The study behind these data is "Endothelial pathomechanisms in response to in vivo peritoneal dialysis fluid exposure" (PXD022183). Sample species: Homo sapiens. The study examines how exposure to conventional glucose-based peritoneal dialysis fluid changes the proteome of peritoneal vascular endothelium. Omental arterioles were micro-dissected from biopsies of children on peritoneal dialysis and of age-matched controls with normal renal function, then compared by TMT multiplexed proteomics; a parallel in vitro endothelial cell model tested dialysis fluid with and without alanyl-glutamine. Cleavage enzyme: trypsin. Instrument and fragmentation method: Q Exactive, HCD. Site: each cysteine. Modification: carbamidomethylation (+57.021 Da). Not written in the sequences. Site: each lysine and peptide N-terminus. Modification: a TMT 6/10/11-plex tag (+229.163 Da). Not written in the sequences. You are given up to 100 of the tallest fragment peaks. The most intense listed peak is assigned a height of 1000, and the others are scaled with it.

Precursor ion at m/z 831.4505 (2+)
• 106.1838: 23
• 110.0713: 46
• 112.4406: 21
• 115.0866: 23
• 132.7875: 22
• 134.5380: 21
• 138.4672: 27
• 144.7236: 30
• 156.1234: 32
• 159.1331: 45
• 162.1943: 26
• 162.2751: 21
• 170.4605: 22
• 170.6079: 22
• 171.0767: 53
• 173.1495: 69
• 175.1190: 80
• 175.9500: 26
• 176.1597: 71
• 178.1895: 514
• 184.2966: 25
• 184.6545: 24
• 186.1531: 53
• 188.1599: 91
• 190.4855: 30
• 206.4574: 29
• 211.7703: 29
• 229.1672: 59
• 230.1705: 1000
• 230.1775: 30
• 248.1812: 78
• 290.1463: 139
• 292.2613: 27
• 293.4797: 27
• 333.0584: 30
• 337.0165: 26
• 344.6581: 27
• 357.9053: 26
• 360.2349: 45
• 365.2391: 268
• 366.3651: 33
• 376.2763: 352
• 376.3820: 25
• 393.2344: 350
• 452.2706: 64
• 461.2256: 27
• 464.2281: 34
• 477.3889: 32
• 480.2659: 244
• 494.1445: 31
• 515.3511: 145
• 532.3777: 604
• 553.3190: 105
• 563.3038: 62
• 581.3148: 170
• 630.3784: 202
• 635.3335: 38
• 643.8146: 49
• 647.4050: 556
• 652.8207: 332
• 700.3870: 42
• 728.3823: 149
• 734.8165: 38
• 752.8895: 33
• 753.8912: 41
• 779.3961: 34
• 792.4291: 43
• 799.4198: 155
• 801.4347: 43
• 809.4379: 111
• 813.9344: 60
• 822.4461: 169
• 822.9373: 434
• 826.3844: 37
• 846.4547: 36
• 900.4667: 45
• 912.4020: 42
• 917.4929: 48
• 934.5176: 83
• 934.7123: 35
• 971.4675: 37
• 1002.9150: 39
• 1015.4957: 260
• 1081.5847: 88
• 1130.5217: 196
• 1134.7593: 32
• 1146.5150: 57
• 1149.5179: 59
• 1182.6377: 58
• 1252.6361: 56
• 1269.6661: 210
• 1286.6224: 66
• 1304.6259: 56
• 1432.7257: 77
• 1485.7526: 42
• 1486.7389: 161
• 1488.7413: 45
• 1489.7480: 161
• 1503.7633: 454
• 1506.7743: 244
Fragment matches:
376.2763 → y1 +K
532.3777 → y2 +R
647.4050 → y3 +D
934.5176 → y6 +ATD
1081.5847 → y7 +F
1182.6377 → y8 +T
1269.6661 → y9 +S
635.3335 → y9(2+)
393.2344 → b1 +Y
480.2659 → b2 +S
581.3148 → b3 +T
728.3823 → b4 +F
799.4198 → b5 +A
900.4667 → b6 +T
1015.4957 → b7 +D
1130.5217 → b8 +D
1286.6224 → b9 +R
643.8146 → b9(2+)
515.3511 → y2-17
630.3784 → y3-17
846.4547 → y5-17
917.4929 → y6-17
1252.6361 → y9-17
563.3038 → b3-18
365.2391 → a1
452.2706 → a2
553.3190 → a3
700.3870 → a4
822.4461 → p-18(2+)
822.9373 → p-17(2+)
230.1705 → intact tag
Proposed peptide: YSTFATDDRK
Posterior probability: 0.99
Close rivals: none in contention
Modified residues: only the fixed ones
Calculated monoisotopic mass: 1660.8826 Da
Error: +2.3 ppm
Explained intensity: 58%
Cleavages seen: 9 of 9
Cleavage: one end was not made by the enzyme